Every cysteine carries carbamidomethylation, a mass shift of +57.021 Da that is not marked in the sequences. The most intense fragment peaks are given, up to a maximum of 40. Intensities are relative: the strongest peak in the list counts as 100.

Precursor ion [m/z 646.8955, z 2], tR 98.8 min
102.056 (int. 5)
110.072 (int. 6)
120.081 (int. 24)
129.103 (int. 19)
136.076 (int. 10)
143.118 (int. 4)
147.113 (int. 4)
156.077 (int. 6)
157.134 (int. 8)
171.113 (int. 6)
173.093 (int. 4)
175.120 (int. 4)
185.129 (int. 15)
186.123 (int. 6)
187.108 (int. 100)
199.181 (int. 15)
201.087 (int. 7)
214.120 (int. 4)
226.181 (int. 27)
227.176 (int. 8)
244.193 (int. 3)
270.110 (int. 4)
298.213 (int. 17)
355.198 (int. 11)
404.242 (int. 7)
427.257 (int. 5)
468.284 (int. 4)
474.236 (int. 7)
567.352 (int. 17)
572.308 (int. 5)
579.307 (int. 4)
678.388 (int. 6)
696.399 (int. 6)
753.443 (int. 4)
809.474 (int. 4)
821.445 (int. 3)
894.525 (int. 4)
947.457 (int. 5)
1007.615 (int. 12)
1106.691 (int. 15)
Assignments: 187.108 -> y2 | 185.129 -> b2 | 298.213 -> b3 | 894.525 -> b8 | 1007.615 -> b9 | 1106.691 -> b10 | 157.134 -> a2 | 199.181 -> LI-CO internal | 227.176 -> LI internal | 355.198 -> PEK internal | 427.257 -> ALIE internal | 468.284 -> PEKL internal | 567.352 -> PEKLV internal | 102.056 -> imm E
Possible peptides:
* LALIEPEKLVPA [98%]
Modifications: none | Molecular formula: C61H105N13O17 | Cleavages seen: 5 of 11 | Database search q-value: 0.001 | Order taken from the database: L1-A2, I4-K8, P11-A12

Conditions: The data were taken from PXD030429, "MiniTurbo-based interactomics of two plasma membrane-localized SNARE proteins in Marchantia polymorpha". The sample analysed here came from Marchantia polymorpha. Streptavidin or Myc-Trap pulldown, on-bead trypsin digestion, stage-tip desalting; nanoLC C18 (EASY-nLC) coupled to Q Exactive (Plus), DDA Top10/Top15 HCD. The proteins underwent trypsin digestion. Acquired on Q Exactive with HCD.